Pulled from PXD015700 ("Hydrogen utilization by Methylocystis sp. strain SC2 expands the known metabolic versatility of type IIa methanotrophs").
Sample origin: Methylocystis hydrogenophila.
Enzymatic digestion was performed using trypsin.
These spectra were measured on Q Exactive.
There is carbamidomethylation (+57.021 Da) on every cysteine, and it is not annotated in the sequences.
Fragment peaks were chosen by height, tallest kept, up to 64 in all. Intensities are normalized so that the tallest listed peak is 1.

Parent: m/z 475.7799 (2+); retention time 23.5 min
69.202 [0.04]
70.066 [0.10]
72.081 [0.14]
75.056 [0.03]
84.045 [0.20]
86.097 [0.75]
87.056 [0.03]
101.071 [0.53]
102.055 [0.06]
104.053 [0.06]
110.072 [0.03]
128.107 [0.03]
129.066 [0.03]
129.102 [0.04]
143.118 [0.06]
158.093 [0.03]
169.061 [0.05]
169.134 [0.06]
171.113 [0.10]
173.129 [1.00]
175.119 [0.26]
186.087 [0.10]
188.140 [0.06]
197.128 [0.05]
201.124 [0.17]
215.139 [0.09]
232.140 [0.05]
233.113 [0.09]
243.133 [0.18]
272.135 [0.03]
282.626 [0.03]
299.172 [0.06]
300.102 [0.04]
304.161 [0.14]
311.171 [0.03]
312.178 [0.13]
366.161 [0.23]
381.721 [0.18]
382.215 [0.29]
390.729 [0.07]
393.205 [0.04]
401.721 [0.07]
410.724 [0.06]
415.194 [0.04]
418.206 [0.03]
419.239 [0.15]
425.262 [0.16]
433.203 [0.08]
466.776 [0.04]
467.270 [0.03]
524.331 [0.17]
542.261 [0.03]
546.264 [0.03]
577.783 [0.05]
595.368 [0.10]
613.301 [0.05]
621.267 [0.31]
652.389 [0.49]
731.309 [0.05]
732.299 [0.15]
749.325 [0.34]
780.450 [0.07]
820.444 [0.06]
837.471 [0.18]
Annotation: 72.08 [imm. V] | 84.05 [imm. Q-NH3] | 86.10 [imm. L/I] | 101.07 [imm. Q] | 110.07 [imm. H] | 129.07 [internal-GA] | 143.12 [a2] | 158.09 [y1-NH3] | 171.11 [b2] | 175.12 [y1] | 186.09 [internal-GQ] | 299.17 [b3] | 312.18 [y2] | 382.22 [y7-NH3++] | 390.73 [y7++] | 410.72 [y8-NH3++] | 419.24 [y8++] | 425.26 [y3] | 466.78 [precursor-H2O++] | 467.27 [precursor-NH3++] | 524.33 [y4] | 595.37 [y5] | 652.39 [y6] | 780.45 [y7] | 820.44 [y8-NH3] | 837.47 [y8]
Proposed peptides:
1) LGQGAVLHR, probability 99%
Mods: none; Calculated mass: 949.5457 Da; Backbone bonds with an ion: 8 of 8; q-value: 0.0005; Protein match: NADPH-dependent oxidoreductase (LMG27198_36170, A0A9W6LTD4); Protein positions: 226-234; Order taken from the database: none